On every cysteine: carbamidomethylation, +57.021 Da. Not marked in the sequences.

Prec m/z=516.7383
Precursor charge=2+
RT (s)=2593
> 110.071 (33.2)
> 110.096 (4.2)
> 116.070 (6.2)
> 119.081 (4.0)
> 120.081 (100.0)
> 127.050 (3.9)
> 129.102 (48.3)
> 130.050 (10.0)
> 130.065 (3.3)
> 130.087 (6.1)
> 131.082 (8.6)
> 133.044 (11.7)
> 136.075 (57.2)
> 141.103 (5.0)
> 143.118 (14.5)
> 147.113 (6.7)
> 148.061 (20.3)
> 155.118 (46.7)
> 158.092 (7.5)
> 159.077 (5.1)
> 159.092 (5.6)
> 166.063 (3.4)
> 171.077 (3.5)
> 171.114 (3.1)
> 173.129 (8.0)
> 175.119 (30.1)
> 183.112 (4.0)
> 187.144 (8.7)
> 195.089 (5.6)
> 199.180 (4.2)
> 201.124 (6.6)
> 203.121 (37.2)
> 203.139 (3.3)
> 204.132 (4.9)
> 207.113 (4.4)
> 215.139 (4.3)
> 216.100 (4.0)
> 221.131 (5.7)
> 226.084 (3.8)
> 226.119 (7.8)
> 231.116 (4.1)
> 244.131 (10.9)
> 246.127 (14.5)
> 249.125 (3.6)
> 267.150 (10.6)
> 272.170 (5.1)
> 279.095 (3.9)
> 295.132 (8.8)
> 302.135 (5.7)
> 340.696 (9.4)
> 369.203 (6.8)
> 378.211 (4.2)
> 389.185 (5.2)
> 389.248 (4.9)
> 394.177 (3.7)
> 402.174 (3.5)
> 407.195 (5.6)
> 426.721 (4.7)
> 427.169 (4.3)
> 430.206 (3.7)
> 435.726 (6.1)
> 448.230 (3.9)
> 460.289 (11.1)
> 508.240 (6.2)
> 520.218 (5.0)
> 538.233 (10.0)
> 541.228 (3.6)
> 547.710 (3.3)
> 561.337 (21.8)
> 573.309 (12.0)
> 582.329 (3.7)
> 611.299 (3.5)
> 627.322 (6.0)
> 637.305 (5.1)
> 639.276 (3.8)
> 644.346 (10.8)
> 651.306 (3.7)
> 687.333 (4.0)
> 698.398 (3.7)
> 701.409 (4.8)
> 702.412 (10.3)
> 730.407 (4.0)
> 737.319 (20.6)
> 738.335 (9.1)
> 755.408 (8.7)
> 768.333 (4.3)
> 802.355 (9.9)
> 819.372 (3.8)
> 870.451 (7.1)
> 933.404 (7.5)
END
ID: VMDKYTFE
Match confidence: likely
Not ruled out: none in contention
Measured neutral mass: 1031.462 Da
Marked peaks: y1 at 148.061, y2 at 295.132, y5 at 687.333, y6 at 802.355, y7 at 933.404, b2 at 231.116, b5 at 637.305, b6 at 738.335, y1-H2O at 130.050, y4-H2O at 541.228, a2 at 203.121, internal DKY at 407.195, internal DKYT at 508.240, internal MDKY at 538.233, imm(F) at 120.081, imm(Y) at 136.075

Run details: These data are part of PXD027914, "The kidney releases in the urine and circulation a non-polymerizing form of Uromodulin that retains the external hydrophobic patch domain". The material is from Homo sapiens. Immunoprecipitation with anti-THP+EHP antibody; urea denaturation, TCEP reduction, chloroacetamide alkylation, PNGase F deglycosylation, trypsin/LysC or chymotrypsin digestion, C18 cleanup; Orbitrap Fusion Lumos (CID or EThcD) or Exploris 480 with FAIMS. Recorded for this sample: material: urine; method: Orbitrap Exploris 480, FAIMS 3 compensation voltages, 180 min gradient. The proteins underwent trypsin digestion. Precursors were fragmented using HCD.